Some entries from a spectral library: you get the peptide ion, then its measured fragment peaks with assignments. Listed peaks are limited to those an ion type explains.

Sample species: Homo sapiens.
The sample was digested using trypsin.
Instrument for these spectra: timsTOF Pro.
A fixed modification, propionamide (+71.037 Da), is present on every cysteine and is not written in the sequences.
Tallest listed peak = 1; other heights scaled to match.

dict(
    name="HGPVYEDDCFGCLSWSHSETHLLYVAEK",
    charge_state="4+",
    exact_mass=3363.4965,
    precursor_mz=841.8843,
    peak_list={391.209: (0.514, "b4+"), 446.260: (0.123, "y4+"), 537.306: (0.104, "y9++"), 554.271: (0.412, "b5+"), 567.292: (0.104, "y14+++"), 596.298: (0.255, "y15+++"), 609.320: (0.140, "y5+"), 633.998: (0.195, "y16+++"), 683.313: (0.256, "b6+"), 711.021: (0.125, "y18+++"), 722.408: (0.338, "y6+"), 757.382: (0.384, "y13++"), 760.040: (0.313, "y19+++"), 798.339: (0.266, "b7+"), 835.492: (0.159, "y7+"), 837.632: (0.090, "precursor-NH3++++"), 850.425: (0.401, "y14++"), 893.938: (0.553, "y15++"), 913.366: (0.869, "b8+"), 950.480: (0.404, "y16++"), 1037.510: (0.307, "y17++"), 1066.016: (1.000, "y18++"), 1073.469: (0.092, "b27+++"), 1087.417: (0.622, "b9+"), 1139.546: (0.423, "y19++"), 1234.473: (0.090, "b10+"), 1291.504: (0.189, "b11+")}
)
Posterior probability: 0.99

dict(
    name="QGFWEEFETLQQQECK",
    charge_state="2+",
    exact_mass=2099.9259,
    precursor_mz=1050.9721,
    peak_list={321.157: (0.242, "y2+"), 450.197: (0.212, "y3+"), 502.211: (0.380, "b4-NH3+"), 516.245: (1.000, "y8-NH3++"), 578.262: (0.367, "y4+"), 648.279: (0.432, "b5+"), 706.318: (0.701, "y5+"), 760.292: (0.284, "b6-NH3+"), 834.375: (0.831, "y6+"), 947.467: (0.565, "y7+"), 1041.964: (0.344, "precursor-H2O++"), 1042.453: (0.315, "precursor-NH3++"), 1048.504: (0.603, "y8+"), 1053.429: (0.212, "b8+"), 1177.547: (0.262, "y9+"), 1178.552: (0.319, "y9+ iso1"), 1324.614: (0.306, "y10+")}
)
Posterior probability: 0.99

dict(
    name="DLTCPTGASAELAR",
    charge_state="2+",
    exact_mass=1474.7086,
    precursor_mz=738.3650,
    peak_list={229.118: (0.034, "b2+"), 486.202: (0.081, "b4-H2O+"), 486.760: (0.156, "y10++"), 565.272: (0.059, "y11-NH3++"), 573.784: (0.120, "y11++"), 615.298: (0.035, "y12-H2O++"), 646.353: (0.137, "y6+"), 672.339: (0.034, "y13-NH3++"), 717.394: (0.045, "y7+"), 729.852: (0.065, "precursor-NH3++"), 774.409: (0.155, "y8+"), 875.463: (0.146, "y9+"), 972.507: (1.000, "y10+"), 1146.562: (0.039, "y11+")}
)
Posterior probability: 0.99

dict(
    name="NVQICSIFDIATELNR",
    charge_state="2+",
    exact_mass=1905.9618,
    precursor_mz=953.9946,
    peak_list={342.180: (0.500, "b3+"), 402.249: (0.240, "y3+"), 427.267: (0.117, "a4+"), 455.263: (0.621, "b4+"), 531.285: (0.301, "y4+"), 629.316: (0.322, "b5+"), 632.339: (0.414, "y5+"), 703.373: (1.000, "y6+"), 716.337: (0.254, "b6+"), 811.411: (0.262, "b7-H2O+"), 812.400: (0.154, "b7-NH3+"), 816.456: (0.349, "y7+"), 829.421: (0.178, "b7+"), 838.422: (0.153, "y14-H2O++"), 847.435: (0.120, "y14++"), 931.484: (0.406, "y8+"), 944.987: (0.314, "precursor-H2O++"), 1078.550: (0.727, "y9+"), 1091.520: (0.208, "b9+"), 1191.635: (0.225, "y10+"), 1278.666: (0.483, "y11+"), 1452.714: (0.655, "y12+"), 1565.802: (0.255, "y13+")}
)
Posterior probability: 0.99